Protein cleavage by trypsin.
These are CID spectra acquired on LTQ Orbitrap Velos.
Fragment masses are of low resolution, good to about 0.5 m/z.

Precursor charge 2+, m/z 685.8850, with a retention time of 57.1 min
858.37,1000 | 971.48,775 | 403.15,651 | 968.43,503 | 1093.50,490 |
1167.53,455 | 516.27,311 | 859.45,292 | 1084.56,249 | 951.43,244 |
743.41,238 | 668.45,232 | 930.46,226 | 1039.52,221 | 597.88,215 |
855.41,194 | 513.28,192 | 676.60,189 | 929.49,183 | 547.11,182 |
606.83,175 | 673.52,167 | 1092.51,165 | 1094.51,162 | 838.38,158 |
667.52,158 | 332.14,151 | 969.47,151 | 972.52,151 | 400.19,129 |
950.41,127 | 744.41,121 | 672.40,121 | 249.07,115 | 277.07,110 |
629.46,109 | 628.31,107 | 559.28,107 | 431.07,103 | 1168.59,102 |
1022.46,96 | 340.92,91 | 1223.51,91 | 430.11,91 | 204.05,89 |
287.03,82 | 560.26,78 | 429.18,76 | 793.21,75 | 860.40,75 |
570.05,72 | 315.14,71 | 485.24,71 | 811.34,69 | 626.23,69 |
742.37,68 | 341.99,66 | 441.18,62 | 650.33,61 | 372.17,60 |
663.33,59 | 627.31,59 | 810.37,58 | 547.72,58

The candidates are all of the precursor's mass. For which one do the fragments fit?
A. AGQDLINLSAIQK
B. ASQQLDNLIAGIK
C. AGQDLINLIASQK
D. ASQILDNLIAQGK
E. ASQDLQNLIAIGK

Best fit: D

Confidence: 99%
Assignments:
y2+: 204.05
b3+: 287.03
y3+: 332.14
b4+: 400.19
y4+: 403.15
a5+: 485.24
b5+: 513.28
y5+: 516.27
y11-H2O++: 597.88
y11++: 606.83
b6+: 628.31
y6+: 629.46
y12++: 650.33
b7+: 742.37
y7+: 743.41
y7+ M+1: 744.41
b8-NH3+: 838.38
b8+: 855.41
y8+: 858.37
y8+ M+1: 859.45
b9-H2O+: 950.41
b9-NH3+: 951.43
b9+: 968.43
b9+ M+1: 969.47
y9+: 971.48
y9+ M+1: 972.52
b10-NH3+: 1022.46
b10+: 1039.52
y10+: 1084.56
b11+: 1167.53
b11+ M+1: 1168.59